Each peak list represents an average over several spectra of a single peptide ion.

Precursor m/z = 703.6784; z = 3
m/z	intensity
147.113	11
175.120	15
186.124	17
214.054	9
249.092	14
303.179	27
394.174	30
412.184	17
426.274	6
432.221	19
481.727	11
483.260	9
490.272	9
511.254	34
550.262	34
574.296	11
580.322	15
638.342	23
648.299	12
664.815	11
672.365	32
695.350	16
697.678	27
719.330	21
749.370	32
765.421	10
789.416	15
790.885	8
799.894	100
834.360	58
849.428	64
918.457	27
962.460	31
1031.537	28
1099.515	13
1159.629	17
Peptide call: E[Glu->pyro-Glu]N[Deamidated]GKVTGIVEHKDATDEQR (99%)
Modifications: cyclisation to pyroglutamate on E1 and deamidation on N2; Calculated mass: 2108.0134 Da; Bond coverage: 11 of 18; Protein match: Bifunctional protein GlmU (glmU, P0ACC7); Protein positions: 145-163; Order not shown by the fragments: E1-K4, G7-E10, T15-D16
Peaks accounted for:
175.120: y(1)
186.124: int(GK)
303.179: y(2)
394.174: b(4)-H2O
412.184: b(4)
432.221: y(3)
481.727: y(8)++
483.260: a(5)
511.254: b(5)
550.262: y(9)++
574.296: b(11)++
638.342: b(12)++
648.299: y(5)
697.678: prec-H2O+++
719.330: y(6)
749.370: y(13)++
790.885: y(14)-H2O++
799.894: y(14)++
834.360: y(7)
849.428: y(15)++
962.460: y(8)
1099.515: y(9)

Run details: The sample analysed here came from Escherichia coli. Peptide fragmentation: HCD.